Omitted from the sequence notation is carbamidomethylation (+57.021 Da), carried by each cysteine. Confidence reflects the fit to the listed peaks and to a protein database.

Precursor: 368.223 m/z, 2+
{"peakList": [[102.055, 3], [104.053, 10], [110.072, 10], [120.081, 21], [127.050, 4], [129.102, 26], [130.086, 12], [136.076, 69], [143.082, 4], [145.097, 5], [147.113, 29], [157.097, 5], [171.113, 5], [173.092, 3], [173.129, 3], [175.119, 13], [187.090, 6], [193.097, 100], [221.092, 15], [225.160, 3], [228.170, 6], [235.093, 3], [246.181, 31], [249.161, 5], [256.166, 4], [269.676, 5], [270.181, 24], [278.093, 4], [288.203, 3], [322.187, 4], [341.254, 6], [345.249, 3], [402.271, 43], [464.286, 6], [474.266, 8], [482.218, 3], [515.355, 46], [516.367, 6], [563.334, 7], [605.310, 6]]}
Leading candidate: GYIGVVK - 0.99
Formula: C35H58N8O9
Ion assignments: 129.102 is y1-H2O+, 130.086 is y1-NH3+, 136.076 is imm(Y), 147.113 is y1+, 157.097 is int. GV, 171.113 is int. IG, 193.097 is a2+, 221.092 is b2+, 228.170 is y2-H2O+, 246.181 is y2+, 256.166 is int. GVV, 270.181 is int. IGV, 345.249 is y3+, 402.271 is y4+, 515.355 is y5+

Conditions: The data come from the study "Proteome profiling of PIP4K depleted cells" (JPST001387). Origin (species): Homo sapiens. Conditions of this sample: strain: U2OS; material: cells. Cleaved with trypsin. Instrument: Q Exactive.